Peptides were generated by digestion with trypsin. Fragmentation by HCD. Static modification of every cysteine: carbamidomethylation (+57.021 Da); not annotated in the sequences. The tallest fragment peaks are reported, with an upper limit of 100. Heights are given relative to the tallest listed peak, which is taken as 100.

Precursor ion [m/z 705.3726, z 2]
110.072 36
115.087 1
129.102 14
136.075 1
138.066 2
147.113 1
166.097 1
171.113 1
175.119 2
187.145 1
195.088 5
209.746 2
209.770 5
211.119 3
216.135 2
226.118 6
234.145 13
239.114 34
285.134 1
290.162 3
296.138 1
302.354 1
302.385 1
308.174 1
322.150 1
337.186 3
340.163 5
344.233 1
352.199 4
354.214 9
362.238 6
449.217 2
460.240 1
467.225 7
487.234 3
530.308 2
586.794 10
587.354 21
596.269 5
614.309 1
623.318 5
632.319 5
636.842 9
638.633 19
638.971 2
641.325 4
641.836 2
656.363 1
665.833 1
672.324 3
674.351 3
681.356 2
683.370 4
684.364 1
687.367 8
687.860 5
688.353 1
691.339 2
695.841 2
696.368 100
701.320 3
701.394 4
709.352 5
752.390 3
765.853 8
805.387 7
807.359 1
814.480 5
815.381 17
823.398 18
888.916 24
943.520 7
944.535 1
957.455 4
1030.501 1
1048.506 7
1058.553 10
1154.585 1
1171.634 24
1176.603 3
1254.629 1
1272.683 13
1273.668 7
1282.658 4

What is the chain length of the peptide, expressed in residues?
Length: 12 residues.

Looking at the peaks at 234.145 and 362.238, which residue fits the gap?
The spacing comes out at 128.093. That corresponds to lysine (K), residue mass 128.095.

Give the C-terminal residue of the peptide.
Lysine [K].

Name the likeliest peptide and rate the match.
1. HTLDELNPQKSK (confident)

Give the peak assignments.
ion	m/z
H immonium	110.072
y1-H2O	129.102
y1	147.113
a2	211.119
y2-H2O	216.135
internal-PQ	226.118
y2	234.145
b2	239.114
internal-NPQ	340.163
y3-H2O	344.233
b3	352.199
internal-PQK	354.214
y3	362.238
b4-H2O	449.217
b4	467.225
y5	587.354
b5	596.269
b11-H2O++	623.318
b11++	632.319
y11++	636.842
a6	681.356
y6-NH3	684.364
b6-H2O	691.339
parent-H2O++	696.368
y6	701.394
b6	709.352
b7-H2O	805.387
y7	814.480
b7	823.398
y8	943.520
b9-H2O	1030.501
b9	1048.506
y9	1058.553
y10	1171.634
b10	1176.603
y11	1272.683

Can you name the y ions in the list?
y1, y2, y3, y5, y6, y7, y8, y9, y10 and y11.

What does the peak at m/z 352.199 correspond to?
m/z 352.199 corresponds to b3, i.e. the first 3 residues (HTL), charge 1+.

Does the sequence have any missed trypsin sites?
1, after K10.